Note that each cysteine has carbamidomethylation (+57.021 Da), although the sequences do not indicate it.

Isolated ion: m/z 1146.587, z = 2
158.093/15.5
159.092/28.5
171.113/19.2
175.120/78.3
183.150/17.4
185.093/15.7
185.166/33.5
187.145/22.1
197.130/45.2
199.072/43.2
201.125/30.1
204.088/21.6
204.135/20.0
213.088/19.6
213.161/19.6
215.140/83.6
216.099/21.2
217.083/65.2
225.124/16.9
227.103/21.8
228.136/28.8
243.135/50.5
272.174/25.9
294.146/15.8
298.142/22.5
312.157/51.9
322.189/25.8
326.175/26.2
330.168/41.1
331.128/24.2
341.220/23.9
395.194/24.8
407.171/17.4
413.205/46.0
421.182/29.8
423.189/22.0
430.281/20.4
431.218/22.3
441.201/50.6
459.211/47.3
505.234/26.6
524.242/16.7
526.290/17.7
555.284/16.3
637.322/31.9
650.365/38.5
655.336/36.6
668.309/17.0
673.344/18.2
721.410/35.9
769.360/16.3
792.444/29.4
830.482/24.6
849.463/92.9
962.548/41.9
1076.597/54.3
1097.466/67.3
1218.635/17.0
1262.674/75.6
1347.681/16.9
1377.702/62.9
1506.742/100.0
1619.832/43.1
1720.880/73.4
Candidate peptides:
- EISEITIEDWNLGAASQIFR | 99%
Modified residues: none
Explained intensity: 64%
Bond coverage: 16 of 19
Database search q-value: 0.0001
Precursor neutral mass: 2291.159 Da
Explained peaks: y1-NH3 (158.093), Imm-W (159.092), LG internal (171.113), y1 (175.120), SE-H2O internal (199.072), IS internal (201.125), a2 (215.140), SQ internal (216.099), SE internal (217.083), b2-H2O (225.124), NL internal (228.136), b2 (243.135), b3-H2O (312.157), y2 (322.189), b3 (330.168), a4 (431.218), b4-H2O (441.201), b4 (459.211), y5 (650.365), b6-H2O (655.336), b6 (673.344), y6 (721.410), y7 (792.444), y8 (849.463), y9 (962.548), y10 (1076.597), y11 (1262.674), y12 (1377.702), y13 (1506.742), y14 (1619.832), y15 (1720.880)

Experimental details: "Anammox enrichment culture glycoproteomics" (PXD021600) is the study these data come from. Organisms in this study: Candidatus Kuenenia stuttgartensis and Candidatus Brocadia sapporoensis. Enzyme used for proteolysis: trypsin. Fragment spectra were generated by HCD and measured on Q Exactive.